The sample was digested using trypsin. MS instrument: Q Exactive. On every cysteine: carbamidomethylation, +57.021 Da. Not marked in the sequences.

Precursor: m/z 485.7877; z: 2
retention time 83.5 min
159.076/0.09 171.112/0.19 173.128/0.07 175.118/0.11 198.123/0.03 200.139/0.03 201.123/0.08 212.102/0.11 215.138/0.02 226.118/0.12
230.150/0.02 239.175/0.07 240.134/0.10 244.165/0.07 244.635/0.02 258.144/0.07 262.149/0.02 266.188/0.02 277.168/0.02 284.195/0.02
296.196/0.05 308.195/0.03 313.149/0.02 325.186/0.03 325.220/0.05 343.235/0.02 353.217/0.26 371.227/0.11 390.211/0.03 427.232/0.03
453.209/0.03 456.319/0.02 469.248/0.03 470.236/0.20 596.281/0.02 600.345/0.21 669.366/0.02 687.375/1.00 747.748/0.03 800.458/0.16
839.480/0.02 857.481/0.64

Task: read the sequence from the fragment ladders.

Neutral precursor mass: 969.561 Da, from m/z 485.7877 at charge 2+.

Here is the y series, read from the C-terminus and starting from water plus a proton (19.018):
y1 175.118: +156.100 = R
y2 262.149: +87.031 = S
y3 390.211: +128.062 = Q
y5 600.345: +210.134 = a mass that would fit L/I + P
y6 687.375: +87.030 = S
y7 800.458: +113.083 = L/I
y8 857.481: +57.023 = G
From the end of the y ladder to the whole peptide (MH+): 113.09 = L/I

b ladder (N-terminus first), start = proton (1.007):
b2 171.112: +170.105 = a mass that would fit A + V, or G + L/I
b3 284.195: +113.083 = L/I
b4 371.227: +87.032 = S

What the steps support is LGLS{210.134}QSR; they leave the rest open. L is written for L/I.

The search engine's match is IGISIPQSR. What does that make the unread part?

210.134 Da is IP, whose residues add up to 210.137.
Total: 969.561 Da calculated, 969.561 Da from the precursor.

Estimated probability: 99%
Marked peaks: b2 = 171.112, int. IS-28 = 173.128, y1 = 175.118, int. PQ-28 = 198.123, int. IS = 201.123, int. PQ = 226.118, int. GIS-18 = 240.134, int. GIS = 258.144, y2 = 262.149, b3-18 = 266.188, b3 = 284.195, int. PQS = 313.149, a4 = 343.235, b4-18 = 353.217, b4 = 371.227, y3 = 390.211, y4-18 = 469.248, y4-17 = 470.236, y5 = 600.345, y6-18 = 669.366, y6 = 687.375, y7 = 800.458, y8 = 857.481